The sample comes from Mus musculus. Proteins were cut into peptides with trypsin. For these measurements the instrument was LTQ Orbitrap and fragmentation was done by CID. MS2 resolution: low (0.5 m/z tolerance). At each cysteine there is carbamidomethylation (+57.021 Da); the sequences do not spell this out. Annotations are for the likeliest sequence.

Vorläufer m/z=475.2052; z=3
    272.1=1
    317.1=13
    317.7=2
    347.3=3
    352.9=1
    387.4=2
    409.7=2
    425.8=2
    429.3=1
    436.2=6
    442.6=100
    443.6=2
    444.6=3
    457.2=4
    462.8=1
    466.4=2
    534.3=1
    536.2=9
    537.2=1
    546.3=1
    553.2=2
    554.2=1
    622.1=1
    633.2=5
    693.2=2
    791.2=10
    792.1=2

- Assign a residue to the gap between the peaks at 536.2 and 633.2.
  The match is proline (P): gap 97.0, residue mass 97.1.

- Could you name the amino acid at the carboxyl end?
  Arginine, written R.

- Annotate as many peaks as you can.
  536.2 y4 | 633.2 y5 +P | 317.1 y5^2+ | 791.2 b7 | 347.3 b7-H3PO4^2+ | 442.6 p-H3PO4^3+ | 537.2 y4 M+1 | 792.1 b7 M+1

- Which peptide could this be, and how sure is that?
  LDQPVS[Phospho]APPS[Phospho]PR - 0.99

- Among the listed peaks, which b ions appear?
  b7.

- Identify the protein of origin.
  Coiled-coil domain-containing protein 6 (Ccdc6, D3YZP9), residues 228 to 239.

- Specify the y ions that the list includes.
  y4 and y5.